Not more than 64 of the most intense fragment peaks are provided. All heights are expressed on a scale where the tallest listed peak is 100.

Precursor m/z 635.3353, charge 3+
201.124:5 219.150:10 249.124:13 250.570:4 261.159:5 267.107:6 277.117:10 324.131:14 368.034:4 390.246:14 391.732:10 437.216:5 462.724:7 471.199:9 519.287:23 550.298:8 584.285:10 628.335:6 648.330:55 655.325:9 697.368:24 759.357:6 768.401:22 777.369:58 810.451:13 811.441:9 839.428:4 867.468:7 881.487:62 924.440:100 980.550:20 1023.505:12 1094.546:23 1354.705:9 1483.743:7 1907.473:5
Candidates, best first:
  LIGHEFIAVFEEESKR (high)
Mods: none | Formula: C87H134N22O26 | Calculated mass: 1902.9840 Da | Share of listed intensity explained: 83% | Bond coverage: 10 of 15 | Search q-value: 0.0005 | Source protein: GMP synthase [glutamine-hydrolyzing] (guaA, B1XLR5) | Residues the ladder does not order: L1-H4, S14-R16
Annotation:
249.124 internal EF-CO
261.159 internal FI
267.107 internal HE
277.117 internal EF
324.131 internal GHE
390.246 y3
437.216 internal IGHE
462.724 y7^2
471.199 internal GHEF
519.287 y4
550.298 b5
648.330 y5
697.368 b6
759.357 y6-H2O
777.369 y6
810.451 b7
881.487 b8
924.440 y7
980.550 b9
1023.505 y8
1094.546 y9
1354.705 y11
1483.743 y12

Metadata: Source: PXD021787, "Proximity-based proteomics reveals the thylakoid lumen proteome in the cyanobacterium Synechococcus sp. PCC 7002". Organisms in this study: Synechococcus sp. and Picosynechococcus sp. PCC 7002. APEX2 proximity labelling was used to map the thylakoid lumen proteome of the cyanobacterium Synechococcus sp. PCC 7002. Biotinylated proteins from cells expressing lumen-targeted PsbU-APEX2 were compared with those from cells expressing cytoplasmic GFP-APEX2 (two independent samples each) by label-free proteomics. The sample: strain: PCC 7002; material: cells; medium: A+ medium, 37 °C, continuous light; treatment: biotin-phenol 2.5 mM 30 min then H2O2 10 mM 1 min (APEX2 labelling); extract: streptavidin enrichment of biotinylated proteins, on-bead trypsin digest. Proteolytic enzyme: trypsin. Mass spectrometer: Q Exactive HF-X. Fragments with a clear isotope pattern were recalculated as singly charged ions.